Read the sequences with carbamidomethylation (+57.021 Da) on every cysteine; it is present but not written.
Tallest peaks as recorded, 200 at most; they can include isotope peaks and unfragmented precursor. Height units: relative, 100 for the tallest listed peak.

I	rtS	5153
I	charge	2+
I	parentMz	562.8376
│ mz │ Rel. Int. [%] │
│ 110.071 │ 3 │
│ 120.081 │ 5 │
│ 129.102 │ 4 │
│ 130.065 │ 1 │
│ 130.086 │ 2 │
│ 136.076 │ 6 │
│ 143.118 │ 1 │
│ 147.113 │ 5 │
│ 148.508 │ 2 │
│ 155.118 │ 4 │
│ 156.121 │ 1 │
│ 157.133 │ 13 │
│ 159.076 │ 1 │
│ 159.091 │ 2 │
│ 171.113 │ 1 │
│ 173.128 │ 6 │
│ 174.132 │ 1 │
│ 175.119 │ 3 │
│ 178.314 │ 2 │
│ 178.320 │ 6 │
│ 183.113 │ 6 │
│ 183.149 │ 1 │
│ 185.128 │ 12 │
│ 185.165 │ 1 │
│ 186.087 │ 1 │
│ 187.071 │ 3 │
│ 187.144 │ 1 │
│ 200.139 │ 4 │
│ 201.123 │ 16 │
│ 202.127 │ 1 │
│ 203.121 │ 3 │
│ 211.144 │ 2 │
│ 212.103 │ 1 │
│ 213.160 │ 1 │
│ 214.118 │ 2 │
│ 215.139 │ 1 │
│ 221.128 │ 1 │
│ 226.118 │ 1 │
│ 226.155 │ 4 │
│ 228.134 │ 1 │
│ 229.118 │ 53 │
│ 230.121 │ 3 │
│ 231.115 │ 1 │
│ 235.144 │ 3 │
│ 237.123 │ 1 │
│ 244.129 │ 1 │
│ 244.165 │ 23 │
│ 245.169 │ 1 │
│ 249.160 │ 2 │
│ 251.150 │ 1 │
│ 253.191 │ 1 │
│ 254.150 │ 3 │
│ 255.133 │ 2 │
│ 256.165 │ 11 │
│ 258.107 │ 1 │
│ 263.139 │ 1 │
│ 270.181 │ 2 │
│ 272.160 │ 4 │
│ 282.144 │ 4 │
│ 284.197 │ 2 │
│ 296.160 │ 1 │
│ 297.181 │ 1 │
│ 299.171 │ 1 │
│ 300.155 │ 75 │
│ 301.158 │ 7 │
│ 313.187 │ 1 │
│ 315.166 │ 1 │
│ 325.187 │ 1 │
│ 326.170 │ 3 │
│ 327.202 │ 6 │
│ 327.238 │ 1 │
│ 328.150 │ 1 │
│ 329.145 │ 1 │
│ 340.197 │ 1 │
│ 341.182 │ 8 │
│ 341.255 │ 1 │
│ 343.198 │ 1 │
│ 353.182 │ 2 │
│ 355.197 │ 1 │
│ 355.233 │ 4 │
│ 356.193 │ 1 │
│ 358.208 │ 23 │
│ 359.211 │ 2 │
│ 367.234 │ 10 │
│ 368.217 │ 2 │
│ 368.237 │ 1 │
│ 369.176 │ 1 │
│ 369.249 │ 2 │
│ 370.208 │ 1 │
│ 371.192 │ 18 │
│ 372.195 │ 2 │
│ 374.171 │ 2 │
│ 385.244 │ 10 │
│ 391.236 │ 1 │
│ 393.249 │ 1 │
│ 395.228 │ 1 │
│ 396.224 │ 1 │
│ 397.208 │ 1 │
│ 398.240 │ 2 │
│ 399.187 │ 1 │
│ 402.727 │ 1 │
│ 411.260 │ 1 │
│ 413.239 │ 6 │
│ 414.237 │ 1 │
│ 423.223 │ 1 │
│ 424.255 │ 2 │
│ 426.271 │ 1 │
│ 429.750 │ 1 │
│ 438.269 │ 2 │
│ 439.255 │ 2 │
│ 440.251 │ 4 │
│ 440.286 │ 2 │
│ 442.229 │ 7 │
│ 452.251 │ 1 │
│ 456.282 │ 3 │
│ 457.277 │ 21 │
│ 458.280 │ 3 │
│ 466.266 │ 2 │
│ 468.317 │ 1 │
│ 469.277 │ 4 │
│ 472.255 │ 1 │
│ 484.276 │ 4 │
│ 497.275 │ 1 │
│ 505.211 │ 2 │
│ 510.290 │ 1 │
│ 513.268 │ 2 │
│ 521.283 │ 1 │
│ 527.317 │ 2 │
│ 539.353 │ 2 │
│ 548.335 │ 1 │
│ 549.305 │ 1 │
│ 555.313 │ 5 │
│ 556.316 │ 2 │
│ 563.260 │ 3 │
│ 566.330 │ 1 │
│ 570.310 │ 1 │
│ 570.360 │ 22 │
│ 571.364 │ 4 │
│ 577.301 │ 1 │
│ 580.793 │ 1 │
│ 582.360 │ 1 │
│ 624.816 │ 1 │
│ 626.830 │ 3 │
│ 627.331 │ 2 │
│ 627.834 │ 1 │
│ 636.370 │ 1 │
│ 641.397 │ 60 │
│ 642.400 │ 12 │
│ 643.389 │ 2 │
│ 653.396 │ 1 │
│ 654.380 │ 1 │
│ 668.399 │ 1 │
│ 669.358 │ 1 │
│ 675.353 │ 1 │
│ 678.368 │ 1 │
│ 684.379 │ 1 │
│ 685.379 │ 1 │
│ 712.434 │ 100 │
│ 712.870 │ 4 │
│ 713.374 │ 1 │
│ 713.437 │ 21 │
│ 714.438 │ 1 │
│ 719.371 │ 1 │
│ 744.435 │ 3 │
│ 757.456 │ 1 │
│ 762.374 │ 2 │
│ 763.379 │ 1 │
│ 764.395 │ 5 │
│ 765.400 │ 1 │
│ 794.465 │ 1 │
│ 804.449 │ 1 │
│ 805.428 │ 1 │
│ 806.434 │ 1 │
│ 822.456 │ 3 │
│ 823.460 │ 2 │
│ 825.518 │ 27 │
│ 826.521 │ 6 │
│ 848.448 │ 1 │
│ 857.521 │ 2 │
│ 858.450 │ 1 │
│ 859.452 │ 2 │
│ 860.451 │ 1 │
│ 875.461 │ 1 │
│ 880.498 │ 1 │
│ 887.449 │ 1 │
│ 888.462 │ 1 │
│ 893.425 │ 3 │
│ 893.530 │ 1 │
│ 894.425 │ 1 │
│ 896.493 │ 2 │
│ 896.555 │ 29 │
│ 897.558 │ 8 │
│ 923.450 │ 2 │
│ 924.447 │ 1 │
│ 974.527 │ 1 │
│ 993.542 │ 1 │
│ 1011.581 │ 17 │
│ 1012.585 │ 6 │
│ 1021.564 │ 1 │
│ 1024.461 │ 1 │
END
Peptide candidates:
* LDALAAIVNPK: high
PTMs: none | Elemental formula: C51H89N13O15 | Precursor mass error: +0.5 ppm | Backbone bonds with an ion: 10 of 10 | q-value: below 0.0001 | Observed mass: 1123.661 Da | Order not fixed by the main ion series: none
Peak annotations:
  147.113 y1 +K
  244.165 y2 +P
  358.208 y3 +N
  457.277 y4 +V
  570.360 y5 +I
  641.397 y6 +A
  712.434 y7 +A
  825.518 y8 +L
  896.555 y9 +A
  1011.581 y10 +D
  229.118 b2 +LD
  300.155 b3 +A
  413.239 b4 +L
  484.276 b5 +A
  555.313 b6 +A
  668.399 b7 +I
  129.102 y1-H2O
  130.086 y1-NH3
  226.155 y2-H2O
  340.197 y3-H2O
  341.182 y3-NH3
  440.251 y4-NH3
  282.144 b3-H2O
  395.228 b4-H2O
  466.266 b5-H2O
  201.123 a2
  272.160 a3
  385.244 a4
  456.282 a5
  527.317 a6
  157.133 internal AL-CO
  159.076 internal DA-CO
  185.128 internal AL
  185.165 internal IV-CO
  187.071 internal DA
  212.103 internal NP
  213.160 internal IV
  214.118 internal VN
  256.165 internal ALA
  284.197 internal AIV
  327.202 internal IVN
  355.233 internal AAIV
  369.249 internal LAAI
  371.192 internal DALA
  398.240 internal AIVN
  424.255 internal IVNP
  202.127 a2+i
  230.121 b2+i
  245.169 y2+i
  301.158 b3+i
  359.211 y3+i
  372.195 internal DALA+i
  458.280 y4+i
  556.316 b6+i
  571.364 y5+i
  642.400 y6+i
  713.437 y7+i
  714.438 y7+2i
  826.521 y8+i
  897.558 y9+i
  1012.585 y10+i

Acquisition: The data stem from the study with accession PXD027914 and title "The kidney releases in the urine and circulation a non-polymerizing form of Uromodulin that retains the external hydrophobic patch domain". Digestion: trypsin. Peptide fragmentation: HCD.